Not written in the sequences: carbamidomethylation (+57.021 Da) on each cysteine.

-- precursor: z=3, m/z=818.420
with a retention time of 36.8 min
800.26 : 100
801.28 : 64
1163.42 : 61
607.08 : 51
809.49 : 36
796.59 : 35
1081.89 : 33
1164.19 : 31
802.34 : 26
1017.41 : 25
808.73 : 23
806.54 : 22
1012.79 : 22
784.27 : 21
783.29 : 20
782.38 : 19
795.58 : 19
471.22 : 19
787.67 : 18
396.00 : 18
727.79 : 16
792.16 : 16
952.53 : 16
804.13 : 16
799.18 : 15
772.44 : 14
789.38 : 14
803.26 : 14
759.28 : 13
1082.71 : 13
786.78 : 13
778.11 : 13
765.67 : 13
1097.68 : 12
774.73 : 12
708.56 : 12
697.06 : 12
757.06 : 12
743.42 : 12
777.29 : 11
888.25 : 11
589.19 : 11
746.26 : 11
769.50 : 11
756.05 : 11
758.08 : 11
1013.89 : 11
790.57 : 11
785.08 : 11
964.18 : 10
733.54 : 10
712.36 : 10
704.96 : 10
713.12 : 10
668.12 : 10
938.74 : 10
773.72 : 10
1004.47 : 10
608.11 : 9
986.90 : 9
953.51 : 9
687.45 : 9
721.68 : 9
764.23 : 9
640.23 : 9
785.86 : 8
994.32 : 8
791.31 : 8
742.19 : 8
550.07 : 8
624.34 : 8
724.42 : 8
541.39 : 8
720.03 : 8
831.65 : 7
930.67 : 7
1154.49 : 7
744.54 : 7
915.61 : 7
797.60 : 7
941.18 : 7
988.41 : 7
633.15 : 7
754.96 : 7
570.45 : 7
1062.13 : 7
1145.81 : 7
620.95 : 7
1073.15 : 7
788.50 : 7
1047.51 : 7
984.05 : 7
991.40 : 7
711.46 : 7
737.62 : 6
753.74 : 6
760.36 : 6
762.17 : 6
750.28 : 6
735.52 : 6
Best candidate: KYEEELSLRPCVENEFVALK
Probability correct: 98%
Could also be: none found
Chemical formula: C109H173N27O35S; Share of listed intensity explained: 12%; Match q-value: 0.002; From protein: Keratin, type II cuticular Hb2 (KRT82, Q9NSB4); Location: 207-226; Protein's organism: Homo sapiens
Assignments: y14^2+ 831.65, y15^2+ 888.25, y16^2+ 952.53, y18^2+ 1081.89, y19^2+ 1163.42, b16^2+ 1012.79, b17^2+ 1062.13, b18^2+ 1097.68

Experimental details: The sample was sourced from Homo sapiens. The study asks how ATAD5, a PCNA unloader, limits R-loops at transcription-replication conflicts. Strep-tagged ATAD5 was pulled down from nuclear extracts of transfected HEK293T cells and compared with mock pull-downs to identify interacting proteins such as RNA helicases. Sample conditions: strain: HEK293T; material: nuclear extract; extract: Strep-Tactin pull-down. The proteins underwent trypsin digestion. MS instrument: Orbitrap Fusion Lumos | fragmentation: CID. The fragment scans are low resolution (about ±0.5 m/z).